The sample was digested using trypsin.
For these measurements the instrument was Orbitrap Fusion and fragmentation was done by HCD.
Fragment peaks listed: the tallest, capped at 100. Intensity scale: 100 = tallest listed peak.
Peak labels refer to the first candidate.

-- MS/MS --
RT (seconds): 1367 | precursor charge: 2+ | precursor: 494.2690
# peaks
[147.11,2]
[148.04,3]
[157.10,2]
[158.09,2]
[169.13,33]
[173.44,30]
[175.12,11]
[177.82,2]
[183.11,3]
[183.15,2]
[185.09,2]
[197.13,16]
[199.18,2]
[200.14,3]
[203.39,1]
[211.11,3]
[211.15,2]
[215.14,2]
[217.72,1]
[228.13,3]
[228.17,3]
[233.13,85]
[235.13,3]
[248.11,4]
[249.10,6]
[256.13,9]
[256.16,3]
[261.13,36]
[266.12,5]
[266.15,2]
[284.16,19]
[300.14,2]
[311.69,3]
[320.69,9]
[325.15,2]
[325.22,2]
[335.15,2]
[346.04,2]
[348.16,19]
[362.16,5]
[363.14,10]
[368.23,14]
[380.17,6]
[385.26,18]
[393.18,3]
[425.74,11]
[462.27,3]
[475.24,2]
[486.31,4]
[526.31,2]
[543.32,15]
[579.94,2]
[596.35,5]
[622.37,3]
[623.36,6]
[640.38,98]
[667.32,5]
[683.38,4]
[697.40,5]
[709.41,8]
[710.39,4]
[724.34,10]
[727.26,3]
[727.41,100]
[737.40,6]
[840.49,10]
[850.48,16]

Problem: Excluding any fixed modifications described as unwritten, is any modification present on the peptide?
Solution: Yes: oxidation on M1.

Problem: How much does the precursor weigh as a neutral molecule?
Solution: A neutral mass of 986.523 Da follows from (m/z − 1.00728) × 2.

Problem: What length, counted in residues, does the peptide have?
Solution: 9 residues.

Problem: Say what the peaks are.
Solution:
- 175.12: y1 +R
- 385.26: y3 +PL
- 486.31: y4 +T
- 543.32: y5 +G
- 640.38: y6 +P
- 320.69: y6²⁺
- 727.41: y7 +S
- 840.49: y8 +I
- 261.13: b2 +M[+15.9949]I
- 348.16: b3 +S
- 158.09: y1-NH3
- 368.23: y3-NH3
- 622.37: y6-H2O
- 623.36: y6-NH3
- 311.69: y6-H2O²⁺
- 197.13: b2-CH4SO
- 284.16: b3-CH4SO
- 233.13: a2
- 462.27: parent-CH4SO²⁺
- 157.10: int. SP-CO
- 183.15: int. PL-CO
- 185.09: int. SP
- 211.15: int. PL
- 256.13: int. PGT

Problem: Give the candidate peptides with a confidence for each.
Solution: M[+15.9949]ISPGTPLR
Assignment confidence: 99%

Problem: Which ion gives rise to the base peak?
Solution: m/z 727.41 is identified as y7, representing the last 7 residues (SPGTPLR), charge 1+.

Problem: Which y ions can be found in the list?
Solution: y1, y3, y4, y5, y6, y7 and y8.

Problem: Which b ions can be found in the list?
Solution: b2 and b3.